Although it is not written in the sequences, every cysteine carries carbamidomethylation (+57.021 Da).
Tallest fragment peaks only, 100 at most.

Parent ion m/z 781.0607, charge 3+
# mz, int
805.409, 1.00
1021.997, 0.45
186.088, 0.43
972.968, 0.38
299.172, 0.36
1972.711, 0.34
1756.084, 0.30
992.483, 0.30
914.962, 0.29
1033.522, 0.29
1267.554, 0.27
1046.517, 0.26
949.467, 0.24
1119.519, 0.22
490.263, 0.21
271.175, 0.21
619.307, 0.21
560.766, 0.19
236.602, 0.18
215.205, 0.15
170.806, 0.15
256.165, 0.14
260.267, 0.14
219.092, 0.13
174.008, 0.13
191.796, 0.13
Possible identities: {"[+43.0058]-AALVDHDNIKSTDISVETNQK": 0.35}
Fragment annotation:
805.409  y7
1021.997  y18^2
186.088  b2
299.172  b3
992.483  b9
914.962  y16^2
1033.522  y9
490.263  y4
271.175  a3
619.307  y5

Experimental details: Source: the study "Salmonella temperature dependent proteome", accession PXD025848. Biological source: Salmonella enterica subsp. enterica serovar Typhimurium str. 14028S. Recorded for this sample: strain: 14028s (NCTC 12023); genotype: wild type; material: whole cell lysate; treatment: growth temperature 20 °C; medium: LB medium. Digestion protease: trypsin. Tandem mass spectra were obtained on Q Exactive.